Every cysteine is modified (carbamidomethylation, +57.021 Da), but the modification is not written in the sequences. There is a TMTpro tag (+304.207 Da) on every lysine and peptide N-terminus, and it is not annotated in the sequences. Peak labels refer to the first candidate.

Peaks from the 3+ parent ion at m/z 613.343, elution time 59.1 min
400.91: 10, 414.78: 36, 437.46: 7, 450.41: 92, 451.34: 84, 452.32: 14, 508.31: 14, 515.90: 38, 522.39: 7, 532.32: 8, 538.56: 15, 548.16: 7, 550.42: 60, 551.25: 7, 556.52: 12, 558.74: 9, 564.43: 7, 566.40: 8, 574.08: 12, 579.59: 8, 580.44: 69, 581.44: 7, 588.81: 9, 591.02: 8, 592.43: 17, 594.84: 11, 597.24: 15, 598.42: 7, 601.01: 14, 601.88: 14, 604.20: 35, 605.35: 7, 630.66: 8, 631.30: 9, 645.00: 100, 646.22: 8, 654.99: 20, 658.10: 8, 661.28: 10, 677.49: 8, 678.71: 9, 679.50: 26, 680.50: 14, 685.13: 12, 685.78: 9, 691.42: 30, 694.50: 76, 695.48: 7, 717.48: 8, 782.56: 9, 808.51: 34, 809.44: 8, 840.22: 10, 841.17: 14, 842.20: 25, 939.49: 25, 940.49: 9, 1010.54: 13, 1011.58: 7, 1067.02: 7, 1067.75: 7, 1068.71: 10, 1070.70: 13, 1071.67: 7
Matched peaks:
645.00  b9++
450.41  b6++
451.34  y1
694.50  b10++
580.44  b8++
550.42  y2
515.90  b7++
414.78  b5++
808.51  y4
691.42  b4
679.50  y3
939.49  y5
592.43  a3
601.01  y8-H2O++
452.32  y1 isotope
680.50  y3 isotope
1010.54  y6
940.49  y5 isotope
532.32  y2-H2O
809.44  y4 isotope
551.25  y2 isotope
1011.58  y6 isotope
Sequences that fit:
1. ALMAHAMEEVK (prob. 99%)
Modifications: only the fixed ones
Elemental formula: C68[13C]14H138N16[15N]4O22S2
Share of listed intensity explained: 64%
Taxon: Homo sapiens
Specificity: one end was not made by the enzyme
Stretches of unproven order: A1-A4

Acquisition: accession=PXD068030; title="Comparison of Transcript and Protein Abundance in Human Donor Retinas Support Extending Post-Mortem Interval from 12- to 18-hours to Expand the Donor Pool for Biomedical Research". Species: Homo sapiens. Conditions of this sample: material: retina (macular punch inferior to fovea); mixed in multiplex: post-mortem interval 12 h and 18 h, 7 donors; fraction: high pH fraction 29% acetonitrile. Proteolytic enzyme: trypsin. Recorded with CID fragmentation (instrument: Orbitrap Eclipse). The fragment scans are low resolution (about ±0.5 m/z).